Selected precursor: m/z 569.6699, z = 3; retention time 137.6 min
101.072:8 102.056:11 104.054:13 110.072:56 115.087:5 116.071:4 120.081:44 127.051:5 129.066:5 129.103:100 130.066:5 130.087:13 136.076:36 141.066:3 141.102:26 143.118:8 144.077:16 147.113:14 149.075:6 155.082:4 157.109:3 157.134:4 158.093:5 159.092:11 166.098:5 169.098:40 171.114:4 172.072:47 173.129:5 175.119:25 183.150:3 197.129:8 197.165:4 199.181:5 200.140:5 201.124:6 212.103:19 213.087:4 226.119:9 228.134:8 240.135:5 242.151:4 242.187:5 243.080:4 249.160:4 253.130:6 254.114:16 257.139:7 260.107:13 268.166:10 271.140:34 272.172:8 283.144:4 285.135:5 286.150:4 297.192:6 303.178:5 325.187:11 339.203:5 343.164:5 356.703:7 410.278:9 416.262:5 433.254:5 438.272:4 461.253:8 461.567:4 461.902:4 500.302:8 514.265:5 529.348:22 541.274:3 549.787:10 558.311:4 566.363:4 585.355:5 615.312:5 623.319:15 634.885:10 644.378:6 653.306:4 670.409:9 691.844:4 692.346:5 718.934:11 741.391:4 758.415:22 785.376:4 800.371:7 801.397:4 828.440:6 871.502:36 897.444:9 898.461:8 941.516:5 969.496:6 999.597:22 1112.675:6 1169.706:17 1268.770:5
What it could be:
  NGVPAVGLKLNDLIQR | 0.99
Modifications: none; Elemental formula: C75H131N23O22; Precursor mass error: +2.3 ppm; Matched intensity: 36%; Protein match: Coatomer subunit alpha (COPA, P53621); Measured neutral mass: 1705.988 Da
Labelled peaks:
| m/z | ion |
|---|---|
| 101.072 | Imm-Q |
| 144.077 | a2 |
| 157.109 | y1-H2O |
| 158.093 | y1-NH3 |
| 172.072 | b2 |
| 175.119 | y1 |
| 228.134 | int AVG |
| 253.130 | b3-H2O |
| 254.114 | b3-NH3 |
| 268.166 | int VPA |
| 271.140 | b3 |
| 286.150 | y2-NH3 |
| 303.178 | y2 |
| 325.187 | int GVPA |
| 343.164 | int LND |
| 416.262 | y3 |
| 438.272 | int PAVGL |
| 500.302 | y8 2+ |
| 529.348 | y4 |
| 566.363 | int PAVGLK |
| 585.355 | y10 2+ |
| 634.885 | y11 2+ |
| 644.378 | y5 |
| 670.409 | y12 2+ |
| 718.934 | y13 2+ |
| 741.391 | y6-NH3 |
| 758.415 | y6 |
| 871.502 | y7 |
| 999.597 | y8 |
| 1112.675 | y9 |
| 1169.706 | y10 |
| 1268.770 | y11 |

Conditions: Source organism: Homo sapiens. Conditions of this sample: material: primary fibroblasts; treatment: interleukin 1-beta; extract: cytoplasmic fraction; method: Q Exactive, data-dependent, label-free. Digestion: trypsin. Fragmentation was carried out by HCD.